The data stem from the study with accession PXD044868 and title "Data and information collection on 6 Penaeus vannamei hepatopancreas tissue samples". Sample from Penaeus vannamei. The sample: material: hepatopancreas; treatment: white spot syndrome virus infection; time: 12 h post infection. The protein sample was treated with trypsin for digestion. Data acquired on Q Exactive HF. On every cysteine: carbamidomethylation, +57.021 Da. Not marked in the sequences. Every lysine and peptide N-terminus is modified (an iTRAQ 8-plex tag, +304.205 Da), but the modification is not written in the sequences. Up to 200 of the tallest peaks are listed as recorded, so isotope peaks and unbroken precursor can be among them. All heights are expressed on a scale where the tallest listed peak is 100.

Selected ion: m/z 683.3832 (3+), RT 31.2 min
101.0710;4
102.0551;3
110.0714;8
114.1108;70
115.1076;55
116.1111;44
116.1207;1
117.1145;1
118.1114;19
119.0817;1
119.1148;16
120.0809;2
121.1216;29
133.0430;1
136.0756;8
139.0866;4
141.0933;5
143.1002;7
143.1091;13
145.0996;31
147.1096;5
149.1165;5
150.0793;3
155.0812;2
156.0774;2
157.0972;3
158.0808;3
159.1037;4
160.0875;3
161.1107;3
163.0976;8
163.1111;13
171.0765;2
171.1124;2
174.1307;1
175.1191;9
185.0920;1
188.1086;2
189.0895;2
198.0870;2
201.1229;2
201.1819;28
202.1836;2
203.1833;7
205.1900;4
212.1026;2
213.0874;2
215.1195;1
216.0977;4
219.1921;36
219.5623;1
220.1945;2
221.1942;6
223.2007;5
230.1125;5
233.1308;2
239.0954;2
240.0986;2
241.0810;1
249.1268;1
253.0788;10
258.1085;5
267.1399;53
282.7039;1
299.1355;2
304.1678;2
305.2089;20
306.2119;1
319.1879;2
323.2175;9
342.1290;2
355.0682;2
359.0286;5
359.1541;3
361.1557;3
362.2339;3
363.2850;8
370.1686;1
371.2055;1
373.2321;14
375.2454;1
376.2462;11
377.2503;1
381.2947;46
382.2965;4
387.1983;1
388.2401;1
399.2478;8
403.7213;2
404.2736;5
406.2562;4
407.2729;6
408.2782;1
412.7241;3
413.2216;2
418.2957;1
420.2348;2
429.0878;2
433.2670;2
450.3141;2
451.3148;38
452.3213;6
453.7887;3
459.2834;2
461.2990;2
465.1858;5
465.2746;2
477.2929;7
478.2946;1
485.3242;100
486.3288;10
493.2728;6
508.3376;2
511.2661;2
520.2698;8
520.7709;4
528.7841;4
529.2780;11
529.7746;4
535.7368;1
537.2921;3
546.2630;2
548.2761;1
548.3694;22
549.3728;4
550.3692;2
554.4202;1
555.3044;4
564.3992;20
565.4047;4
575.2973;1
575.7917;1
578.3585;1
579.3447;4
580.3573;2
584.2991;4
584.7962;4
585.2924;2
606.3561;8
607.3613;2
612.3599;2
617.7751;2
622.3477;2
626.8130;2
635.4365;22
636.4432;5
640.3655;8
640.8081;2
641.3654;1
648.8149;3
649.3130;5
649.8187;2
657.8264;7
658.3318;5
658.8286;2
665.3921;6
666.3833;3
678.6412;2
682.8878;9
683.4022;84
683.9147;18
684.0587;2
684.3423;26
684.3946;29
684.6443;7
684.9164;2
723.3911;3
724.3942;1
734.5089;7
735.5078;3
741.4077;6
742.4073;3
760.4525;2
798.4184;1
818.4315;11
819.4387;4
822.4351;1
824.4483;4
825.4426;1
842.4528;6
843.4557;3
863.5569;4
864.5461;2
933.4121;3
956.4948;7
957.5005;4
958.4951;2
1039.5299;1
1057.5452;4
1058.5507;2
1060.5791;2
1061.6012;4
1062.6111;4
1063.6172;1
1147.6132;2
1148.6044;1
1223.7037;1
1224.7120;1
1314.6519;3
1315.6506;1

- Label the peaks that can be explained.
  y1 451.3148
y2 564.3992
y2(2+) 282.7039
y3 635.4365
y4 734.5089
y5 863.5569
b1 376.2462
b2 477.2929
b3 640.3655
b4 741.4077
b5 842.4528
b6 956.4948
b7 1057.5452
b9 1314.6519
b2-18 459.2834
b3-18 622.3477
b4-18 723.3911
b5-18 824.4483
b7-18 1039.5299
a3 612.3599
Imm-Q 101.0710
Imm-E 102.0551
Imm-Y 136.0756
intact tag 305.2089
reporter 114.1108
reporter 115.1076
reporter 116.1111
reporter 116.1207
reporter 117.1145
reporter 118.1114
reporter 119.1148
reporter 121.1216
intact tag 13C 306.2119
b1 13C 377.2503
y1 13C 452.3213
b2 13C 478.2946
y2 13C 565.4047
y3 13C 636.4432
b3 13C 641.3654
b4-18 13C 724.3942
y4 13C 735.5078
b4 13C 742.4073
b5 13C 843.4557
b6 13C 957.5005
b7 13C 1058.5507
b9 13C 1315.6506

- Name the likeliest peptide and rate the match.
  - ATYTTNTQEVALK, probability 0.99

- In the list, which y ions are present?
  y1, y2, y3, y4 and y5.

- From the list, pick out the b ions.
  b1, b2, b3, b4, b5, b6, b7 and b9.